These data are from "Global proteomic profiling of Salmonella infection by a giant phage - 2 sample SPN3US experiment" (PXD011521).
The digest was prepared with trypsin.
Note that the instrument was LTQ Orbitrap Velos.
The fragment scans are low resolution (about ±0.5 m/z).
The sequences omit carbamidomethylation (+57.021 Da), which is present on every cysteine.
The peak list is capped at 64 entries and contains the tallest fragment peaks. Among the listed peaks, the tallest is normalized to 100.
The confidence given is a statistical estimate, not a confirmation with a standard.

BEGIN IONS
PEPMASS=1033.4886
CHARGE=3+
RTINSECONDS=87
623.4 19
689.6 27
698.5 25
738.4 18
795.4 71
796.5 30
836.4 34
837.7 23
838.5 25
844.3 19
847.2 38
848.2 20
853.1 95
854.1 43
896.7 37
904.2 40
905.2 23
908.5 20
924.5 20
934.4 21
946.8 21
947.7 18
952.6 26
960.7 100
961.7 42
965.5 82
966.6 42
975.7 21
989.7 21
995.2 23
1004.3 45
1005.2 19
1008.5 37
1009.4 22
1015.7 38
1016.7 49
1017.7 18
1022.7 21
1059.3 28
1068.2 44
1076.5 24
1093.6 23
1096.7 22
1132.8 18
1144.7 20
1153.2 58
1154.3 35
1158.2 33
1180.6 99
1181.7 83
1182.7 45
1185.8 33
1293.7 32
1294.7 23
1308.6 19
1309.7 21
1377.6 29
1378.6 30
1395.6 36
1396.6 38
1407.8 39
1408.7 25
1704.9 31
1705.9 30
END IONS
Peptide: FDHHSIVGNNWSPSLNLSQGLGDDFTLK (confidence 0.90)
Calculated monoisotopic mass: 3097.4894 Da | Backbone bonds with an ion: 13 of 27
Explained peaks:
- y5+, 623.4
- y6+, 738.4
- y7+, 795.4
- y7+ M+1, 796.5
- b7+, 836.4
- b15-H2O++, 837.7
- y16++, 853.1
- y17++, 896.7
- y8+, 908.5
- y9+, 965.5
- y9+ M+1, 966.6
- y18++, 989.7
- y10-NH3+, 1076.5
- y10+, 1093.6
- y11+, 1180.6
- y12+, 1293.7
- y12+ M+1, 1294.7
- b12-NH3+, 1377.6
- b12-NH3+ M+1, 1378.6
- y13+, 1407.8
- y13+ M+1, 1408.7
- y16+, 1704.9
- y16+ M+1, 1705.9